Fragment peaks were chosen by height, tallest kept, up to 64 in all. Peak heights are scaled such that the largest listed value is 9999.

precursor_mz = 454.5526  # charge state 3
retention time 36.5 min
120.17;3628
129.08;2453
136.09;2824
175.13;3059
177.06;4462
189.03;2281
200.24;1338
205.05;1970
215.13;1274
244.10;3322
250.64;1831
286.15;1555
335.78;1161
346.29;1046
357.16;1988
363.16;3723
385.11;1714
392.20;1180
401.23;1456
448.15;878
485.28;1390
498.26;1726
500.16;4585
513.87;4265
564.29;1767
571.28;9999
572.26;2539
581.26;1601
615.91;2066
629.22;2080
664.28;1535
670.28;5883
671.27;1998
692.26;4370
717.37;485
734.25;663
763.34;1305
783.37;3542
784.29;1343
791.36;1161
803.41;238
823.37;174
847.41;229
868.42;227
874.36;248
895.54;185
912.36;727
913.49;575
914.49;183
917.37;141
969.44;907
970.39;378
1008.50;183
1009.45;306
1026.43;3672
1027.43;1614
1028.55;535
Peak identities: 175.13 = y1 +R | 363.16 = y3 +GM | 500.16 = y4 +H | 250.64 = y4 2+ | 571.28 = y5 +A | 286.15 = y5 2+ | 670.28 = y6 +V | 335.78 = y6 2+ | 783.37 = y7 +L | 392.20 = y7 2+ | 912.36 = y8 +E | 969.44 = y9 +G | 485.28 = y9 2+ | 1026.43 = y10 +G | 513.87 = y10 2+ | 615.91 = y12 2+ +GF | 189.03 = b2 +MG | 692.26 = b7 | 791.36 = b8 +V | 1009.45 = y10-NH3 | 120.17 = imm(F) | 572.26 = y5 isotope | 671.27 = y6 isotope | 784.29 = y7 isotope | 970.39 = y9 isotope | 1027.43 = y10 isotope
Top candidate: MGFGGELVAHGMR (0.99)
Modified residues: none; Calculated mass: 1360.6380 Da; Error: -1.5 ppm; Intensity explained: 64%; Order taken from the database: G11-M12

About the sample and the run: For digestion, trypsin was used. The fragmentation method was HCD, and the measurements were made on Orbitrap Fusion. The fragment scans are low resolution (about ±0.5 m/z).